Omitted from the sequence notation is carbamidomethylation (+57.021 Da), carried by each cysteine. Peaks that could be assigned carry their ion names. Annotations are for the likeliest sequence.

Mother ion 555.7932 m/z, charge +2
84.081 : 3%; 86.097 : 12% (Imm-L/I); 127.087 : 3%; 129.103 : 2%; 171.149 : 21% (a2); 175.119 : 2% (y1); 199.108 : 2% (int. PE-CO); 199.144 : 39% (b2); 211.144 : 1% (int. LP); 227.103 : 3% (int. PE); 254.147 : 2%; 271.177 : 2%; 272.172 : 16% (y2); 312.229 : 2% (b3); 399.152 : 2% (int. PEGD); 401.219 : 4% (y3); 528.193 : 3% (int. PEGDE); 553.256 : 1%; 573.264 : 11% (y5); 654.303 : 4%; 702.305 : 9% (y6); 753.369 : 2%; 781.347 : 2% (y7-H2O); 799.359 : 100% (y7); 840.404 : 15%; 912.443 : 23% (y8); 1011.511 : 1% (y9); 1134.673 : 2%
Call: VVLPEGDEPR
Probability: 0.99
Other possibilities: nothing close
Calculated mass: 1109.5717 Da
Error: +0.1 ppm
Stretches of unproven order: G6-D7

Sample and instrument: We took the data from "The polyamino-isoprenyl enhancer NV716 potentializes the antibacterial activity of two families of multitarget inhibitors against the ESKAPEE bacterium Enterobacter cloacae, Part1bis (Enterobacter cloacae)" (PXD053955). Origin (species): Enterobacter cloacae. Recorded for this sample: strain: ATCC 23355; material: cell lysate; extract: streptavidin enrichment of click-labelled proteins. Digestion of the proteins employed trypsin. Acquired on Q Exactive Plus. Fragment peaks have been charge-reduced to 1+ wherever their charge could be determined.